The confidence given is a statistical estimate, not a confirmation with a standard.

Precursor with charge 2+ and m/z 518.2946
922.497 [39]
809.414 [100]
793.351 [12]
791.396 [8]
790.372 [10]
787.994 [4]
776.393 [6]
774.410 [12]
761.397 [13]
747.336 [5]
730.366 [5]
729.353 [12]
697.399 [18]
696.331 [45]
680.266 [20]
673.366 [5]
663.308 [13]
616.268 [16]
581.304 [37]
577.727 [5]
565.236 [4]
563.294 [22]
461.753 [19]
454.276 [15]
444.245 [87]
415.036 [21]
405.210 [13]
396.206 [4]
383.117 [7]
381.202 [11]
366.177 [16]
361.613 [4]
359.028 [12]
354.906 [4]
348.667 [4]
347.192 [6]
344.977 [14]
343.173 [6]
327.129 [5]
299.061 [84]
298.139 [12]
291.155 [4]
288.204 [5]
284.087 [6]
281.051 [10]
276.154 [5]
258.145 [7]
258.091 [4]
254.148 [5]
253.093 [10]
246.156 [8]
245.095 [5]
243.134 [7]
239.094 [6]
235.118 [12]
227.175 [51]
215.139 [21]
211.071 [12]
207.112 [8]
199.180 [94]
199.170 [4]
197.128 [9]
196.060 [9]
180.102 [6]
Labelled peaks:
276.154  y2
347.192  y3
444.245  y4
581.304  y5
291.155  y5(2+)
696.331  y6
348.667  y6(2+)
809.414  y7
405.210  y7(2+)
922.497  y8
461.753  y8(2+)
227.175  b2
258.145  y2-H2O
563.294  y5-H2O
791.396  y7-H2O
396.206  y7-H2O(2+)
199.180  a2
235.118  HP internal
253.093  DH internal
298.139  PAE internal
366.177  IDH internal
Hits: {"ILIDHPAEK": "99%"}
Theoretical neutral mass: 1034.5760 Da | Precursor mass error: -1.3 ppm | Bonds covered: 7 of 8 | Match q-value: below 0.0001 | Measured neutral mass: 1034.575 Da

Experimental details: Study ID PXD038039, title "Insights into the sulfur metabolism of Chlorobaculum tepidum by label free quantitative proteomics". The sample material stems from Chlorobaculum tepidum TLS. Recorded for this sample: material: whole cell lysate; time: 40 hours post incubation. Digestion protease: trypsin. The technique used to fragment the peptides was HCD.